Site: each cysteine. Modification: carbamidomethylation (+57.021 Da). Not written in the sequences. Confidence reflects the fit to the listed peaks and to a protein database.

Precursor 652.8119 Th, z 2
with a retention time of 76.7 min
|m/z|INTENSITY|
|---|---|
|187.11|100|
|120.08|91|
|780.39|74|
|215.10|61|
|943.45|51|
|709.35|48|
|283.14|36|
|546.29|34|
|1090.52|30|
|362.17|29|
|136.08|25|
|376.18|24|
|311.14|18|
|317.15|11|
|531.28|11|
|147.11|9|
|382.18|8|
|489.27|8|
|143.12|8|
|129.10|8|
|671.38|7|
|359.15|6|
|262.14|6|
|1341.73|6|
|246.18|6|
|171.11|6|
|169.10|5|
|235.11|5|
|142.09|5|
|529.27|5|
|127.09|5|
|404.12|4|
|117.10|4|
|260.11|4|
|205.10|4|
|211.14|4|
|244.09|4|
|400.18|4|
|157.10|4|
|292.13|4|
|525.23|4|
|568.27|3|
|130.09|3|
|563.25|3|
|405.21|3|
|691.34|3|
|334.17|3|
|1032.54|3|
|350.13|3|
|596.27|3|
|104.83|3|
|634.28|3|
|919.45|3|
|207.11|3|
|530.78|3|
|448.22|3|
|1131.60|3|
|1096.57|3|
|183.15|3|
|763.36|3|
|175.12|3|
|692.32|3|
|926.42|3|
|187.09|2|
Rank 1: DVFYAYGLNDK (confidence 0.99)
PTMs: none; Theoretical neutral mass: 1303.6085 Da; Error: +0.6 ppm; Explained intensity: 86%; Bonds covered: 9 of 10; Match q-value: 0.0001; Residues whose order the peaks leave open: D1-V2
Annotation: F immonium = 120.08 | y1-H2O+ = 129.10 | y1-NH3+ = 130.09 | Y immonium = 136.08 | GL-CO internal = 143.12 | y1+ = 147.11 | GL internal = 171.11 | a2+ = 187.11 | YA-CO internal = 207.11 | b2+ = 215.10 | YA internal = 235.11 | y2+ = 262.14 | FY-CO internal = 283.14 | AYG internal = 292.13 | FY internal = 311.14 | a3+ = 334.17 | y3-NH3+ = 359.15 | b3+ = 362.17 | y3+ = 376.18 | FYA internal = 382.18 | GLND internal = 400.18 | AYGL internal = 405.21 | YGLN internal = 448.22 | y4+ = 489.27 | b4+ = 525.23 | y5-NH3+ = 529.27 | y5+ = 546.29 | a5+ = 568.27 | b5+ = 596.27 | y6-H2O+ = 691.34 | y6-NH3+ = 692.32 | y6+ = 709.35 | y7-NH3+ = 763.36 | y7+ = 780.39 | y8-NH3+ = 926.42 | y8+ = 943.45 | y9+ = 1090.52

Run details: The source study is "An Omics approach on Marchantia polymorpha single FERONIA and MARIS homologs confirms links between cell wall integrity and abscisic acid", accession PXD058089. The sample was sourced from Marchantia polymorpha. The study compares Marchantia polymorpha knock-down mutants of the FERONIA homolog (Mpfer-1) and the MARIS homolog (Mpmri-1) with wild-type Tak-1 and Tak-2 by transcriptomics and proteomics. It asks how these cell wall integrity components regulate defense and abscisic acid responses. Conditions of this sample: run type: fraction series; material: thallus with rhizoids; pooled conditions: Tak-1, Tak-2, Mpfer-1, Mpmri-1; extract: strong cation exchange fractionation; fraction: SCX fraction 6. Digestion enzyme: trypsin. Which instrument and fragmentation? Q Exactive Plus and HCD.